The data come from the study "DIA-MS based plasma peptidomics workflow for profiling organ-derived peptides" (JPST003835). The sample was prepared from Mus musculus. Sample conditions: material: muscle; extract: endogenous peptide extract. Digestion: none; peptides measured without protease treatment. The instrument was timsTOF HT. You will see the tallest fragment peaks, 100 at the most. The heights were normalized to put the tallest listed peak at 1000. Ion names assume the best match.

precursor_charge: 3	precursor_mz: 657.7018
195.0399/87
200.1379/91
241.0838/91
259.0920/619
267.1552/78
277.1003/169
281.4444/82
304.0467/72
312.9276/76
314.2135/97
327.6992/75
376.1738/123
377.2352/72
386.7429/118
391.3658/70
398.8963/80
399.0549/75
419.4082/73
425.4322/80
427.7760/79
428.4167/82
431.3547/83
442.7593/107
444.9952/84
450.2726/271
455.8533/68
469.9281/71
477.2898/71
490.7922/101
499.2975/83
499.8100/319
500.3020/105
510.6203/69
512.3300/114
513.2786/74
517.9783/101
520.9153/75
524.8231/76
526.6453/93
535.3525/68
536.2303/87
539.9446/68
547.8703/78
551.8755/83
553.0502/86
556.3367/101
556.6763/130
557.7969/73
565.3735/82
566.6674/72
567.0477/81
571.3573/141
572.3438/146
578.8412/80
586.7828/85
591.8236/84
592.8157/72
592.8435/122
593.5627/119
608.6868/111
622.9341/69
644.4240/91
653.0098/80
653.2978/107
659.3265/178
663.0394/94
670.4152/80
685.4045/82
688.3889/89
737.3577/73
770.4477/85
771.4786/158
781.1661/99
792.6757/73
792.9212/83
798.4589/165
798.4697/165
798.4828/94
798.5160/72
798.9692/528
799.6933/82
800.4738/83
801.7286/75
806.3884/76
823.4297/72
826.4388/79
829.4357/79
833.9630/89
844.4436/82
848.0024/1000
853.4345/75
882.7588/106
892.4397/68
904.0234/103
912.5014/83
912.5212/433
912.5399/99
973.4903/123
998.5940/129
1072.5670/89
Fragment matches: b16++ = 848.0024 | y2-H2O+ = 259.0920 | b17++ = 912.5212 | b10++ = 499.8100 | b9++ = 450.2726 | y6+ = 659.3265 | y2+ = 277.1003 | b15++ = 798.4697 | b8+ = 771.4786 | b6+ = 571.3573 | b10+ = 998.5940 | y3+ = 376.1738 | y8+ = 973.4903 | b11++ = 592.8435 | b17-NH3++ = 904.0234 | b10-H2O++ = 490.7922 | b2+ = 200.1379 | y9+ = 1072.5670 | b7-H2O++ = 327.6992 | b8-H2O++ = 377.2352
Peptide candidates:
1) AKKSGVTVQVWKPSVVEE | confident, 99%
Mods: none; Molecular formula: C89H147N23O27; Calculated mass: 1970.0837 Da; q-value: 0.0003; Order not fixed by the main ion series: A1-K2, K3-V6, T7-V8, P13-V15